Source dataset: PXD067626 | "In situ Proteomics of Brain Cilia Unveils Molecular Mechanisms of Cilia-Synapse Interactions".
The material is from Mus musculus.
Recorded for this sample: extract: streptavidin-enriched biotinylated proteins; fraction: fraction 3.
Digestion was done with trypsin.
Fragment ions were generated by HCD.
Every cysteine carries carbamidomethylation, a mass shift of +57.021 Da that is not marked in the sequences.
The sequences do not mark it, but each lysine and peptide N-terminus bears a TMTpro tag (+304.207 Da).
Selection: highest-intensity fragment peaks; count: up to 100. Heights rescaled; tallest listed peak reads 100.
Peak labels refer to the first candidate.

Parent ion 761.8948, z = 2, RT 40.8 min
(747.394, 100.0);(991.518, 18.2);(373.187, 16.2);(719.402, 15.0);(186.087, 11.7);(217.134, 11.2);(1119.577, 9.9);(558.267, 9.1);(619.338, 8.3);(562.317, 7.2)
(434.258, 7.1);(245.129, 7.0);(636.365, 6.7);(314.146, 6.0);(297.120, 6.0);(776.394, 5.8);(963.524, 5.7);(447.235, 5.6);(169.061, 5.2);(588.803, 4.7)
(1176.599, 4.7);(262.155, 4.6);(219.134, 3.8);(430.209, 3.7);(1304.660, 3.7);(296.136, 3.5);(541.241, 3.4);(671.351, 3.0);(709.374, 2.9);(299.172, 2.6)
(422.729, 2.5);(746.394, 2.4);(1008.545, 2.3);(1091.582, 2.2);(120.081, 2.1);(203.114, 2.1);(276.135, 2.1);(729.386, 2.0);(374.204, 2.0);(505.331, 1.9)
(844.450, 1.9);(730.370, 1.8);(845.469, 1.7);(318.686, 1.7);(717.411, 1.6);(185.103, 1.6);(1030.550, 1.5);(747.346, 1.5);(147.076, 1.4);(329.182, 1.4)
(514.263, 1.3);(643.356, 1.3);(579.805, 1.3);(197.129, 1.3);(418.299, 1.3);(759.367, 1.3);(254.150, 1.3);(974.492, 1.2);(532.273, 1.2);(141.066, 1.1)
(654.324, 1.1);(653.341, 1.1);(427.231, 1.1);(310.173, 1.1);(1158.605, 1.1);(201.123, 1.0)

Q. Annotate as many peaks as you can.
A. y2 +LS 219.13; y5 +QGQ 532.27; y7 +PF 776.39; b1 +E 434.26; b2 +Q 562.32; b3 +G 619.34; b4 +Q 747.39; b5 +P 844.45; b6 +F 991.52; b7 +Q 1119.58; b8 +G 1176.60; b9 +Q 1304.66; y2-H2O 201.12; y3-H2O 329.18; y5-H2O 514.26; y7-NH3 759.37; b4-H2O 729.39; b4-NH3 730.37; b6-NH3 974.49; a4 719.40; a6 963.52; a7 1091.58; internal QG 186.09; internal PF-CO 217.13; internal PF 245.13; internal FQ 276.14; internal GQL 299.17; internal QGQ 314.15; internal QPF 373.19; internal QGQL 427.23; internal GQPF 430.21; internal PFQGQ 558.27; internal PFQGQL 671.35; Imm-F 120.08

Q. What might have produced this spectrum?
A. EQGQPFQGQLS (prob. 0.99)

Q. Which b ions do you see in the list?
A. b1, b2, b3, b4, b5, b6, b7, b8 and b9.

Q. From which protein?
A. Neurexin-1 (Nrxn1, Q9CS84), residues 1295 to 1305.

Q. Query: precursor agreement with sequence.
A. The m/z calculates to 761.8947, so the error is +0.2 ppm.

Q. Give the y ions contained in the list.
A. y2, y5 and y7.